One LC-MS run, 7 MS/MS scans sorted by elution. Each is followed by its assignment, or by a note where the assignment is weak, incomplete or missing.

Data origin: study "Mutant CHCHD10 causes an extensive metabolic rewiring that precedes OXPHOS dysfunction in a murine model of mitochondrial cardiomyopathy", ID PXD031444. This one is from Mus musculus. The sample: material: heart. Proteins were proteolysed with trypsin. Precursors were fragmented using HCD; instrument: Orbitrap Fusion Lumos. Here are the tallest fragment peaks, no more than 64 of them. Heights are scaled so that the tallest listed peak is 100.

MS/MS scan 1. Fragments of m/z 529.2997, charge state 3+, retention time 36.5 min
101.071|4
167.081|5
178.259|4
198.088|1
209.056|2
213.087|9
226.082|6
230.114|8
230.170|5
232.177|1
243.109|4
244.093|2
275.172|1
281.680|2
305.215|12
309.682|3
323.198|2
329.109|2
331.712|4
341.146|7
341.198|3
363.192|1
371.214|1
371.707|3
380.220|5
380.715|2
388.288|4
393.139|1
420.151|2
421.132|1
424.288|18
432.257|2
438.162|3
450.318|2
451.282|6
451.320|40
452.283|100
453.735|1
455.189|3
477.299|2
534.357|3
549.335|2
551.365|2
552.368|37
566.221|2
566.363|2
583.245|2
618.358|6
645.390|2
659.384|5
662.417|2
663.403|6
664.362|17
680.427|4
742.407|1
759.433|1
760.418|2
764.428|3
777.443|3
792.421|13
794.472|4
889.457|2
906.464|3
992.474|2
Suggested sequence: [+304.2071]-FPN[+0.9840]QNQTK[+304.2071]
Match probability: 99%
Annotated peaks:
101.071|4 <imm Q>
167.081|5 <?>
178.259|4 <?>
198.088|1 <?>
209.056|2 <?>
213.087|9 <int. PN[+0.9840]>
226.082|6 <?>
230.114|8 <int. QT>
230.170|5 <?>
232.177|1 <?>
243.109|4 <int. QN>
244.093|2 <int. N[+0.9840]Q>
275.172|1 <?>
281.680|2 <?>
305.215|12 <whole tag>
309.682|3 <?>
323.198|2 <?>
329.109|2 <?>
331.712|4 <y_3-18^2>
341.146|7 <int. PN[+0.9840]Q>
341.198|3 <?>
363.192|1 <?>
371.214|1 <?>
371.707|3 <?>
380.220|5 <?>
380.715|2 <?>
388.288|4 <?>
393.139|1 <?>
420.151|2 <?>
421.132|1 <?>
424.288|18 <a_1>
432.257|2 <?>
438.162|3 <?>
450.318|2 <?>
451.282|6 <?>
451.320|40 <y_1>
452.283|100 <b_1>
453.735|1 <?>
455.189|3 <int. PN[+0.9840]QN>
477.299|2 <?>
534.357|3 <y_2-18>
549.335|2 <b_2>
551.365|2 <?>
552.368|37 <y_2>
566.221|2 <?>
566.363|2 <?>
583.245|2 <int. PN[+0.9840]QNQ>
618.358|6 <?>
645.390|2 <?>
659.384|5 <?>
662.417|2 <y_3-18>
663.403|6 <y_3-17>
664.362|17 <b_3>
680.427|4 <y_3>
742.407|1 <?>
759.433|1 <?>
760.418|2 <?>
764.428|3 <a_4>
777.443|3 <y_4-17>
792.421|13 <b_4>
794.472|4 <y_4>
889.457|2 <?>
906.464|3 <b_5>
992.474|2 <?>

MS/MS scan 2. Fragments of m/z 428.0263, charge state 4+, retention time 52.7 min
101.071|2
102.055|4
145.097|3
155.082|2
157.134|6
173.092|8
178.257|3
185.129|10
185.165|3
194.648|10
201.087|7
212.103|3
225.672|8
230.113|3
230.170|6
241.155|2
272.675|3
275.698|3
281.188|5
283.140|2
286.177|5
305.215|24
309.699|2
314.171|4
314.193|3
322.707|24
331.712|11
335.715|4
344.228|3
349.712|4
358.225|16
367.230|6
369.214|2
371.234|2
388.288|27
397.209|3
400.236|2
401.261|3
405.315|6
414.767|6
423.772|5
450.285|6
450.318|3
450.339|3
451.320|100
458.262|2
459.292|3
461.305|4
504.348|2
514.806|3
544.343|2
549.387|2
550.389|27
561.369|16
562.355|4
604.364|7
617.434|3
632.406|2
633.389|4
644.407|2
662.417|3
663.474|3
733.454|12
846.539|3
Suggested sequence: K[+304.2071]QTALAELVK[+304.2071]
Match probability: 80%
Could also be: [+304.2071]-KQTALAELVK[+304.2071] (15%)
Annotated peaks (best match):
101.071|2 <imm Q>
102.055|4 <imm E>
145.097|3 <int. TA-28>
155.082|2 <int. TA-18>
157.134|6 <int. AL-28>
173.092|8 <int. TA>
178.257|3 <?>
185.129|10 <int. AL>
185.165|3 <?>
194.648|10 <?>
201.087|7 <int. AE>
212.103|3 <int. QT-18>
225.672|8 <?>
230.113|3 <int. QT>
230.170|6 <?>
241.155|2 <?>
272.675|3 <b_2-17^2>
275.698|3 <y_2^2>
281.188|5 <b_2^2>
283.140|2 <?>
286.177|5 <int. TAL>
305.215|24 <whole tag>
309.699|2 <?>
314.171|4 <int. LAE>
314.193|3 <?>
322.707|24 <b_3-18^2>
331.712|11 <b_3^2>
335.715|4 <?>
344.228|3 <?>
349.712|4 <?>
358.225|16 <b_4-18^2>
367.230|6 <b_4^2>
369.214|2 <?>
371.234|2 <?>
388.288|27 <?>
397.209|3 <?>
400.236|2 <?>
401.261|3 <?>
405.315|6 <a_1>
414.767|6 <b_5-18^2>
423.772|5 <b_5^2>
450.285|6 <b_6-18^2>
450.318|3 <?>
450.339|3 <?>
451.320|100 <y_1>
458.262|2 <?>
459.292|3 <b_6^2>
461.305|4 <?>
504.348|2 <?>
514.806|3 <b_7-18^2>
544.343|2 <b_2-17>
549.387|2 <?>
550.389|27 <y_2>
561.369|16 <b_2>
562.355|4 <?>
604.364|7 <?>
617.434|3 <?>
632.406|2 <?>
633.389|4 <?>
644.407|2 <b_3-18>
662.417|3 <b_3>
663.474|3 <y_3>
733.454|12 <b_4>
846.539|3 <b_5>

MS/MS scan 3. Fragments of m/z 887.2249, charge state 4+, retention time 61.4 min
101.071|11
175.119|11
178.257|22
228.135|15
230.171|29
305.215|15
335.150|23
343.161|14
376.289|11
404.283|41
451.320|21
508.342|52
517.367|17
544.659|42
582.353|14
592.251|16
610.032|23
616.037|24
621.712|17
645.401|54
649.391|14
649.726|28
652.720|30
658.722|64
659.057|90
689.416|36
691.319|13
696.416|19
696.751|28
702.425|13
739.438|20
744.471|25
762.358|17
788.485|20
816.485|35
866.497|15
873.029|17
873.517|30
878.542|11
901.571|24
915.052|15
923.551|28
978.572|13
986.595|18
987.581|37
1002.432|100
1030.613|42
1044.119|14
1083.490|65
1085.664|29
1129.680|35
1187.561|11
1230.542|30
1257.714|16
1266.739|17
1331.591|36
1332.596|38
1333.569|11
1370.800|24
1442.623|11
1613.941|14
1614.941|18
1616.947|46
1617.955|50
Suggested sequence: [+304.2071]-K[+304.2071]K[+304.2071]MESDLTQLQTEVE[-18.0106]EAVQEC[+57.0215]R
Match probability: 40%
Could also be: [+304.2071]-K[+304.2071]K[+304.2071]MESDLTQLQTEVEE[-18.0106]AVQEC[+57.0215]R (40%)
Annotated peaks (best match):
101.071|11 <imm Q>
175.119|11 <y_1>
178.257|22 <?>
228.135|15 <?>
230.171|29 <?>
305.215|15 <whole tag>
335.150|23 <y_2>
343.161|14 <?>
376.289|11 <?>
404.283|41 <?>
451.320|21 <?>
508.342|52 <?>
517.367|17 <?>
544.659|42 <b_6^3>
582.353|14 <b_7^3>
592.251|16 <y_4>
610.032|23 <?>
616.037|24 <b_8^3>
621.712|17 <?>
645.401|54 <?>
649.391|14 <?>
649.726|28 <?>
652.720|30 <?>
658.722|64 <b_9^3>
659.057|90 <b_9^3 M+1>
689.416|36 <?>
691.319|13 <y_5>
696.416|19 <b_10^3>
696.751|28 <b_10^3 M+1>
702.425|13 <?>
739.438|20 <?>
744.471|25 <?>
762.358|17 <y_6>
788.485|20 <?>
816.485|35 <b_6^2>
866.497|15 <?>
873.029|17 <b_7^2>
873.517|30 <?>
878.542|11 <?>
901.571|24 <?>
915.052|15 <?>
923.551|28 <b_8^2>
978.572|13 <b_9-18^2>
986.595|18 <?>
987.581|37 <b_9^2>
1002.432|100 <y_8>
1030.613|42 <?>
1044.119|14 <b_10^2>
1083.490|65 <y_9-18>
1085.664|29 <?>
1129.680|35 <?>
1187.561|11 <?>
1230.542|30 <y_10>
1257.714|16 <?>
1266.739|17 <?>
1331.591|36 <y_11>
1332.596|38 <y_11 M+1>
1333.569|11 <?>
1370.800|24 <?>
1442.623|11 <y_12-17>
1613.941|14 <b_6-18>
1614.941|18 <b_6-17>
1616.947|46 <?>
1617.955|50 <?>

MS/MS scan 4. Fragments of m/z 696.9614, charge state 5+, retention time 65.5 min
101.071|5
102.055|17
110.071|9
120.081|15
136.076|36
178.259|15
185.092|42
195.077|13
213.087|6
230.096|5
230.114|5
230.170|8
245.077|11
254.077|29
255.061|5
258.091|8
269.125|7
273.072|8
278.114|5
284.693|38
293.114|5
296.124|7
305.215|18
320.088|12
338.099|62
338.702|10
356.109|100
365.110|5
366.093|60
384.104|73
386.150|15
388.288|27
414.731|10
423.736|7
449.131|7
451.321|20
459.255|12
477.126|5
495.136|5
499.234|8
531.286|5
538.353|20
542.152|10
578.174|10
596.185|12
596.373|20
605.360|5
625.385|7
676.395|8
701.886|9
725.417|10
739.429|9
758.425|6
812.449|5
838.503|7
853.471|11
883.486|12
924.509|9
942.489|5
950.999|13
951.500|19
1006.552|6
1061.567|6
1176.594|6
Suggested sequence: K[+304.2071]YESAYGTQFTPC[+57.0215]QLLLDHANNSSK[+304.2071]
Match probability: 95%
Could also be: [+304.2071]-KYESAYGTQFTPC[+57.0215]QLLLDHANNSSK[+304.2071] (5%)
Annotated peaks (best match):
101.071|5 <imm Q>
102.055|17 <imm E>
110.071|9 <imm H>
120.081|15 <imm F>
136.076|36 <imm Y>
178.259|15 <?>
185.092|42 <?>
195.077|13 <?>
213.087|6 <?>
230.096|5 <?>
230.114|5 <?>
230.170|8 <?>
245.077|11 <?>
254.077|29 <?>
255.061|5 <?>
258.091|8 <?>
269.125|7 <?>
273.072|8 <?>
278.114|5 <?>
284.693|38 <?>
293.114|5 <?>
296.124|7 <?>
305.215|18 <whole tag>
320.088|12 <?>
338.099|62 <?>
338.702|10 <?>
356.109|100 <?>
365.110|5 <?>
366.093|60 <?>
384.104|73 <?>
386.150|15 <int. PC[+57.0215]Q>
388.288|27 <?>
414.731|10 <?>
423.736|7 <?>
449.131|7 <?>
451.321|20 <y_1>
459.255|12 <?>
477.126|5 <?>
495.136|5 <?>
499.234|8 <int. PC[+57.0215]QL>
531.286|5 <y_7^2>
538.353|20 <y_2>
542.152|10 <?>
578.174|10 <?>
596.185|12 <?>
596.373|20 <b_2>
605.360|5 <?>
625.385|7 <y_3>
676.395|8 <?>
701.886|9 <y_10^2>
725.417|10 <b_3>
739.429|9 <y_4>
758.425|6 <y_11^2>
812.449|5 <b_4>
838.503|7 <?>
853.471|11 <y_5>
883.486|12 <b_5>
924.509|9 <y_6>
942.489|5 <y_14-17^2>
950.999|13 <y_14^2>
951.500|19 <y_14^2 M+1>
1006.552|6 <?>
1061.567|6 <y_7>
1176.594|6 <y_8>

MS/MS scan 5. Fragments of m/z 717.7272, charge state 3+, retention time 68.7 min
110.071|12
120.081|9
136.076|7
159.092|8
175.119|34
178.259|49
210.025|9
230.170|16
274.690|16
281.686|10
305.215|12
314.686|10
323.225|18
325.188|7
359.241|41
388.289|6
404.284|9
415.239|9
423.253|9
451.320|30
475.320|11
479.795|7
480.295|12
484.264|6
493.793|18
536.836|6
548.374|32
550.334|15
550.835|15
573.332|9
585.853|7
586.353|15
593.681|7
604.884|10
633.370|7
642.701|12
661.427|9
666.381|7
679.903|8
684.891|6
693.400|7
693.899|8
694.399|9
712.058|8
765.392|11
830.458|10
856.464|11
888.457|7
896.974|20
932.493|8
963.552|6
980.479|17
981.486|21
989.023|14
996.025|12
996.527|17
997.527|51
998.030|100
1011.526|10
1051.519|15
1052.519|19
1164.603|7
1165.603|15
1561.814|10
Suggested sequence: [+304.2071]-REPWLLASQYQDAIR isolated at M+1
Match probability: 90%
Annotated peaks:
110.071|12 <?>
120.081|9 <?>
136.076|7 <imm Y>
159.092|8 <imm W>
175.119|34 <y_1>
178.259|49 <?>
210.025|9 <?>
230.170|16 <?>
274.690|16 <?>
281.686|10 <?>
305.215|12 <whole tag>
314.686|10 <?>
323.225|18 <?>
325.188|7 <?>
359.241|41 <y_3>
388.289|6 <?>
404.284|9 <?>
415.239|9 <?>
423.253|9 <?>
451.320|30 <?>
475.320|11 <?>
479.795|7 <?>
480.295|12 <?>
484.264|6 <?>
493.793|18 <b_5^2>
536.836|6 <?>
548.374|32 <?>
550.334|15 <b_6^2>
550.835|15 <b_6^2 M+1>
573.332|9 <b_2-17>
585.853|7 <b_7^2>
586.353|15 <b_7^2 M+1>
593.681|7 <?>
604.884|10 <?>
633.370|7 <?>
642.701|12 <?>
661.427|9 <?>
666.381|7 <?>
679.903|8 <?>
684.891|6 <b_9-17^2>
693.400|7 <b_9^2>
693.899|8 <b_9^2 M+1>
694.399|9 <b_9^2 M+2>
712.058|8 <?>
765.392|11 <y_6>
830.458|10 <?>
856.464|11 <b_4-17>
888.457|7 <?>
896.974|20 <?>
932.493|8 <?>
963.552|6 <?>
980.479|17 <y_8>
981.486|21 <y_8 M+1>
989.023|14 <?>
996.025|12 <?>
996.527|17 <?>
997.527|51 <?>
998.030|100 <?>
1011.526|10 <?>
1051.519|15 <y_9>
1052.519|19 <y_9 M+1>
1164.603|7 <y_10>
1165.603|15 <y_10 M+1>
1561.814|10 <?>

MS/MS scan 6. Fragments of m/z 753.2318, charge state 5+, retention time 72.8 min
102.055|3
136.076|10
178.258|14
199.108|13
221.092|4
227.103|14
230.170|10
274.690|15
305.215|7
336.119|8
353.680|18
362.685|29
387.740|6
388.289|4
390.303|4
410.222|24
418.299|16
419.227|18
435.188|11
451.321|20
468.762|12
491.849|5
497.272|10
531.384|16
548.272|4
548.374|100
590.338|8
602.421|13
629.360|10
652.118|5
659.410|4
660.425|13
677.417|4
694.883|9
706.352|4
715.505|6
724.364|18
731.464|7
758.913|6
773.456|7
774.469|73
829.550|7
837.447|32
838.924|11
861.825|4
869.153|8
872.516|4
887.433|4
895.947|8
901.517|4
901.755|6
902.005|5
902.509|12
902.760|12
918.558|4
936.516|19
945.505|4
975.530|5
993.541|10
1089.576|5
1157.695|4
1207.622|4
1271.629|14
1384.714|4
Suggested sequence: [+304.2071]-IIAINVNDPEAEK[+304.2071]FHDIDDVK[+304.2071]K[+304.2071] with a sodium ion in place of a proton (+21.982 Da) (unlocalised)
Match probability: 40%
Annotated peaks:
102.055|3 <imm E>
136.076|10 <?>
178.258|14 <?>
199.108|13 <?>
221.092|4 <?>
227.103|14 <?>
230.170|10 <?>
274.690|15 <?>
305.215|7 <whole tag>
336.119|8 <?>
353.680|18 <?>
362.685|29 <?>
387.740|6 <?>
388.289|4 <?>
390.303|4 <a_1>
410.222|24 <?>
418.299|16 <b_1>
419.227|18 <?>
435.188|11 <?>
451.321|20 <y_1>
468.762|12 <?>
491.849|5 <y_3^2>
497.272|10 <?>
531.384|16 <b_2>
548.272|4 <?>
548.374|100 <?>
590.338|8 <?>
602.421|13 <b_3>
629.360|10 <?>
652.118|5 <?>
659.410|4 <?>
660.425|13 <?>
677.417|4 <?>
694.883|9 <?>
706.352|4 <?>
715.505|6 <b_4>
724.364|18 <?>
731.464|7 <?>
758.913|6 <?>
773.456|7 <?>
774.469|73 <?>
829.550|7 <b_5>
837.447|32 <?>
838.924|11 <?>
861.825|4 <y_14^3>
869.153|8 <?>
872.516|4 <?>
887.433|4 <?>
895.947|8 <?>
901.517|4 <?>
901.755|6 <?>
902.005|5 <?>
902.509|12 <?>
902.760|12 <?>
918.558|4 <?>
936.516|19 <?>
945.505|4 <y_16^3>
975.530|5 <?>
993.541|10 <?>
1089.576|5 <?>
1157.695|4 <?>
1207.622|4 <?>
1271.629|14 <?>
1384.714|4 <?>

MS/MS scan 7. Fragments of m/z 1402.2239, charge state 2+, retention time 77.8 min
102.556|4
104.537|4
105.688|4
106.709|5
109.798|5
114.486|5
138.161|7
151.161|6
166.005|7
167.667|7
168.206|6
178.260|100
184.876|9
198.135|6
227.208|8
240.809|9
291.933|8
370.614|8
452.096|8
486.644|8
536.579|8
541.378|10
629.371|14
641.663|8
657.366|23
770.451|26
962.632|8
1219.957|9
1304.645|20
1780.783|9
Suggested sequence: [+304.2071]-TNHLVTVEGGWPQFGVGAEIC[+57.0215]AR isolated at M+1
Match probability: 60%
Annotated peaks:
102.556|4 <?>
104.537|4 <?>
105.688|4 <?>
106.709|5 <?>
109.798|5 <?>
114.486|5 <?>
138.161|7 <?>
151.161|6 <?>
166.005|7 <?>
167.667|7 <?>
168.206|6 <?>
178.260|100 <?>
184.876|9 <?>
198.135|6 <?>
227.208|8 <?>
240.809|9 <?>
291.933|8 <?>
370.614|8 <?>
452.096|8 <?>
486.644|8 <?>
536.579|8 <?>
541.378|10 <?>
629.371|14 <a_3>
641.663|8 <?>
657.366|23 <b_3>
770.451|26 <b_4>
962.632|8 <?>
1219.957|9 <?>
1304.645|20 <y_12>
1780.783|9 <?>